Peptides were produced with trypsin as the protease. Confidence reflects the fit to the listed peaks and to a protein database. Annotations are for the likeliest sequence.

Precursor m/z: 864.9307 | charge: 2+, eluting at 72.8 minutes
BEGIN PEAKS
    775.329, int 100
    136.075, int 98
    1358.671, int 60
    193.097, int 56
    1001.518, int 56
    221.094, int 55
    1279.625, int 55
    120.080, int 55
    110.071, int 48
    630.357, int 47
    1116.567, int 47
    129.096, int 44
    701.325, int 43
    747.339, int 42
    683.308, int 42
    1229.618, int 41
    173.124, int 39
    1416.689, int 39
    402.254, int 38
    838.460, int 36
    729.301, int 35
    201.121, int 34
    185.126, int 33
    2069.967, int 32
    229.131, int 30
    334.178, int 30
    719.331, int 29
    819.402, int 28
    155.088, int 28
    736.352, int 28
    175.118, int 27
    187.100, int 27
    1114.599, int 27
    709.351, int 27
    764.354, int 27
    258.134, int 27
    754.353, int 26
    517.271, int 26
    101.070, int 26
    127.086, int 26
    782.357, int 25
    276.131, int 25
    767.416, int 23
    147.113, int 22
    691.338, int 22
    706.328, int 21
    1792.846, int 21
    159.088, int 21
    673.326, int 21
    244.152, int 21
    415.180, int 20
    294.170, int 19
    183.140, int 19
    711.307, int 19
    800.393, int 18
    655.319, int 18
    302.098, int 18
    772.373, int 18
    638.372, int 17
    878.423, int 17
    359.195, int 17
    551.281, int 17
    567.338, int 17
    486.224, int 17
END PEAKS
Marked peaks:
mz,ion
110.071,imm(H)
136.075,imm(Y)
175.118,y1
567.338,y5
638.372,y6
767.416,y7
838.460,y8
1001.518,y9
1114.599,y10
1229.618,y11
1358.671,y12
Assignment: ADAIEDIYAEAHAAIR (99%)
Chemical formula: C75H117N21O26 | Theoretical neutral mass: 1727.8479 Da | Error: -0.6 ppm | Share of listed intensity explained: 22% | Bond coverage: 9 of 15 | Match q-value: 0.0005 | Order not fixed by the main ion series: A1-I4, H12-I15